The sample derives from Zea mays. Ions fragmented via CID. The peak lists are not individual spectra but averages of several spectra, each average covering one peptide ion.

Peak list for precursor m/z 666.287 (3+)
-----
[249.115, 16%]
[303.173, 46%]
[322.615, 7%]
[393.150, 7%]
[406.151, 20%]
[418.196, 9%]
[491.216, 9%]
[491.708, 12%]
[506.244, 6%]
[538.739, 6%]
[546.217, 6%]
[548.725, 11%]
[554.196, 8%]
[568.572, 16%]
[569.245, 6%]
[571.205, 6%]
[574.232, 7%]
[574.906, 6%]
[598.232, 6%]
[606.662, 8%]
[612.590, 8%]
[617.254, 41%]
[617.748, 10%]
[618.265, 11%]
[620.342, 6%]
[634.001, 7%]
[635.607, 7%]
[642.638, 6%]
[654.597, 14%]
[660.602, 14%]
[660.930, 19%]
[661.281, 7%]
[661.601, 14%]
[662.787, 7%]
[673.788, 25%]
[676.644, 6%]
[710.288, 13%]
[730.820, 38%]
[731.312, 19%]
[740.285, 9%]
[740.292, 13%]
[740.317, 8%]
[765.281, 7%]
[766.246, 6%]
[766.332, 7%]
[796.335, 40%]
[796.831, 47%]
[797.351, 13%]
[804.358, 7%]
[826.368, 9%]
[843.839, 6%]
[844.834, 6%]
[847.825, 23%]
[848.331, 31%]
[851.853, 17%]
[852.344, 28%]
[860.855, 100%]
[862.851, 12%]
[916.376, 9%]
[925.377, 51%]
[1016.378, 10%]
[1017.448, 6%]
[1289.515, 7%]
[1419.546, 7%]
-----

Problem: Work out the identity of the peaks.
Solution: 303.17: y2 +QR | 418.20: y3 +D | 710.29: y5 +YE | 491.22: y7++ +DR | 548.73: y8++ +D | 617.25: y9++ +H | 673.79: y10++ +L | 730.82: y11++ +N | 796.34: y12++ +M | 860.86: y13++ +E | 574.23: y13+++ | 925.38: y14++ +E | 406.15: b3 +FEE | 1016.38: b8 | 847.83: b13++ | 851.85: y13-H2O++ | 852.34: y13-NH3++ | 916.38: y14-H2O++ | 249.12: a2 | 660.60: p-NH3+++ | 617.75: y9++ isotope | 660.93: p-NH3+++ isotope | 731.31: y11++ isotope | 796.83: y12++ isotope | 848.33: b13++ isotope

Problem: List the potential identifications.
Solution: FEEMNLHDDRYEDQR - high, 99%